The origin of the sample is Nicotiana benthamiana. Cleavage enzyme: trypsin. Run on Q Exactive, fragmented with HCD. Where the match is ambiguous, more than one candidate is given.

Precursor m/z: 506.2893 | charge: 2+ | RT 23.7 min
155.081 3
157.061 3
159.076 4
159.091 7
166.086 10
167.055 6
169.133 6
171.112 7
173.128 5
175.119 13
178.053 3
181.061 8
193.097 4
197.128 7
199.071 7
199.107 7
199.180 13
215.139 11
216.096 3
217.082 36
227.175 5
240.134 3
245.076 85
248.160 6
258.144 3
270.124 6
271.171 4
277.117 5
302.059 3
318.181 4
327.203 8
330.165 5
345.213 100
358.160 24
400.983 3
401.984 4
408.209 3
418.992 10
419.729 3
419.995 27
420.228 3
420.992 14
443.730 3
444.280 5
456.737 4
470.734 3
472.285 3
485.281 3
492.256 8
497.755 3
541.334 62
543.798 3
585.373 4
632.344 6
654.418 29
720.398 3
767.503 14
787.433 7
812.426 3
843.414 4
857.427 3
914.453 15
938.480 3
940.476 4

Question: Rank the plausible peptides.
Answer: DEIIPVPTK (prob. 0.99)

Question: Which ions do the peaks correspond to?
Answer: 248.160 is y2 +TK, 345.213 is y3 +P, 444.280 is y4 +V, 541.334 is y5 +P, 271.171 is y5++, 654.418 is y6 +I, 767.503 is y7 +I, 245.076 is b2 +DE, 358.160 is b3 +I, 327.203 is y3-H2O, 217.082 is a2, 330.165 is a3, 169.133 is internal PV-CO, 171.112 is internal PT-CO, 197.128 is internal PV, 199.107 is internal PT, 199.180 is internal II-CO, 227.175 is internal II